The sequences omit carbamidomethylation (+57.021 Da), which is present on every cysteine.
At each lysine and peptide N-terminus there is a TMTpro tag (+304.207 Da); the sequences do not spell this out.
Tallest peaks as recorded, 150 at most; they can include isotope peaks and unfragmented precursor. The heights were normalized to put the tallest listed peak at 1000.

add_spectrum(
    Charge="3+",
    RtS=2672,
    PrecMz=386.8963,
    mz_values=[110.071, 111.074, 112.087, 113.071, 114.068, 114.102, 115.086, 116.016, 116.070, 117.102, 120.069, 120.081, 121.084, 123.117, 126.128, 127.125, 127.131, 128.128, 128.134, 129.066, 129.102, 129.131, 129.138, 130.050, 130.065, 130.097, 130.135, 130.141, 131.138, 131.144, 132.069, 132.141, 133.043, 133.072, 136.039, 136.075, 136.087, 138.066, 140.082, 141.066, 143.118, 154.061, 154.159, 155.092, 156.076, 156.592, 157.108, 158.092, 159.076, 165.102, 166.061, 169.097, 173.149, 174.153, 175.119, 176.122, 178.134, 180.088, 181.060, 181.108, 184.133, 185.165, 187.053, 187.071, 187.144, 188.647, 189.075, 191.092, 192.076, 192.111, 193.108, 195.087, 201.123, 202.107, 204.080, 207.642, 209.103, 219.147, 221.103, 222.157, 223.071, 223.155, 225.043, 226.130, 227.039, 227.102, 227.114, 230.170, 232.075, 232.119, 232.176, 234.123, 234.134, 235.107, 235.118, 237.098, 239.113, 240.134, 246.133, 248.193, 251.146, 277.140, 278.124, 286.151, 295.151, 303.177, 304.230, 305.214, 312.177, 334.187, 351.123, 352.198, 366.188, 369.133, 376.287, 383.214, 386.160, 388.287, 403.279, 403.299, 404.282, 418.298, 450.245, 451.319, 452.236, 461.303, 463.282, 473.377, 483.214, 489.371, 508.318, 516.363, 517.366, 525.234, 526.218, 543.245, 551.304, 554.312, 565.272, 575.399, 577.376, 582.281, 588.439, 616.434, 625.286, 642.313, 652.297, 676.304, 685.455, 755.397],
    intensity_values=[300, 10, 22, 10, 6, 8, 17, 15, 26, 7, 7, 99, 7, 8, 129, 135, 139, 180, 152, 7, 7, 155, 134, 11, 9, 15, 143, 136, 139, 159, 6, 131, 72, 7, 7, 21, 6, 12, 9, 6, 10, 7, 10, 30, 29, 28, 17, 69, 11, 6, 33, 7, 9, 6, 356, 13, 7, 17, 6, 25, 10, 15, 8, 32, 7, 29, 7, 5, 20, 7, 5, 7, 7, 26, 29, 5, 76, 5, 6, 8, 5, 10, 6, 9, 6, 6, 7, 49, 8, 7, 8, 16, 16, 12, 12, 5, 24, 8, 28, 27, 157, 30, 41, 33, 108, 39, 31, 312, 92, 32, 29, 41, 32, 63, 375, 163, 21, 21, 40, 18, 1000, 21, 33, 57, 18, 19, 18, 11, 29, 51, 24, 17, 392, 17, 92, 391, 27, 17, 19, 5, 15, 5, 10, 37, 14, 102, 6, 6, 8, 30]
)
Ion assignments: 110.071 is Imm-H; 111.074 is Imm-H 13C; 112.087 is Imm-R-NH3; 126.128 is reporter; 127.125 is reporter; 127.131 is reporter; 128.128 is reporter; 128.134 is reporter; 129.131 is reporter; 129.138 is reporter; 130.135 is reporter; 130.141 is reporter; 131.138 is reporter; 131.144 is reporter; 132.141 is reporter; 133.043 is Imm-C(cam); 156.592 is y2(2+); 157.108 is y1-H2O; 158.092 is y1-NH3; 175.119 is y1; 176.122 is y1 13C; 181.108 is int. AH-CO; 192.111 is y3(2+); 204.080 is int. CA-CO; 209.103 is int. AH; 232.075 is int. CA; 295.151 is y2-NH3; 305.214 is cleaved tag; 312.177 is y2; 366.188 is y3-NH3; 369.133 is int. CAH; 376.287 is a1; 383.214 is y3; 404.282 is b1; 489.371 is a2; 517.366 is b2; 525.234 is y4-H2O; 526.218 is y4-NH3; 543.245 is y4; 588.439 is a3; 616.434 is b3; 625.286 is y5-NH3; 642.313 is y5; 755.397 is y6
Leading candidate: VLVCAHR
Confidence: confident, 99%
Competing matches: none in contention
Modified residues: only the fixed ones
Chemical formula: C44[13C]7H88N14[15N]2O12S
Monoisotopic mass: 1157.6664 Da
Intensity explained: 76%
Bonds covered: 6 of 6
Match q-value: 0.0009
Taxon: Mus musculus
Residues whose order the peaks leave open: none

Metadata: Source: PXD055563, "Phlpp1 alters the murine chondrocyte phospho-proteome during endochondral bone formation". The sample was obtained from Mus musculus. Experimental condition: material: chondrocytes; extract: total protein (unenriched); fraction: 12. The peptides result from digestion with trypsin. Acquired on Orbitrap Fusion Lumos.